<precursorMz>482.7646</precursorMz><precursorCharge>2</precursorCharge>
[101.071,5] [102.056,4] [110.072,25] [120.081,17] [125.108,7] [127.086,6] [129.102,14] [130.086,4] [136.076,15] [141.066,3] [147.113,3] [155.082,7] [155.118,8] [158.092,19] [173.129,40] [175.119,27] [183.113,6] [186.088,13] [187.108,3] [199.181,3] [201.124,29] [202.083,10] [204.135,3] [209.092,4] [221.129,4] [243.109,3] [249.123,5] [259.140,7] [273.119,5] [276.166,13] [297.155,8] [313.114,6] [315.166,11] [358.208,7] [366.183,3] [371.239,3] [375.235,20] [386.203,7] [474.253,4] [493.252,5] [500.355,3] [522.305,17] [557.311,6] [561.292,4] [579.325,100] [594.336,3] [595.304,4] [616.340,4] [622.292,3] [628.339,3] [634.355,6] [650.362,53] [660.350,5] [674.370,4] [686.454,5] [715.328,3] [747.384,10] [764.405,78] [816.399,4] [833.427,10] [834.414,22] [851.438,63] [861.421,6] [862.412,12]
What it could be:
* LSNAGFVTR: near certain, 99%
PTMs: none
Error: +0.9 ppm
Explained intensity: 73%
Backbone bonds with an ion: 8 of 8
Observed mass: 963.515 Da
Peptide ends: one end was not made by the enzyme
Matched peaks:
175.119: y1
276.166: y2
375.235: y3
522.305: y4
579.325: y5
650.362: y6
764.405: y7
851.438: y8
201.124: b2
315.166: b3
386.203: b4
158.092: y1-NH3
259.140: y2-NH3
358.208: y3-NH3
747.384: y7-NH3
833.427: y8-H2O
834.414: y8-NH3
183.113: b2-H2O
297.155: b3-H2O
173.129: a2
474.253: prec-NH3++
186.088: int(NA)
202.083: int(SN)
243.109: int(NAG)
273.119: int(SNA)
120.081: imm. F

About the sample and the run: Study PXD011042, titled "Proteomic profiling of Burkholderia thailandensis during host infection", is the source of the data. Species listed for the study: Homo sapiens and Burkholderia thailandensis. The study applies BONCAT labelling (azidonorleucine incorporated through an engineered methionyl-tRNA synthetase, then biotin click chemistry and streptavidin enrichment) to Burkholderia thailandensis. It profiles the bacterial proteome during infection of A549 human lung epithelial cells and compares it with bacterial monoculture in LB. Input lysates and enriched eluates were analysed, with three biological replicates per condition for the quantitative comparison. Sample conditions: extract: total lysate (input); fraction: gel band 10. Digest: trypsin. The instrument in this experiment was Q Exactive.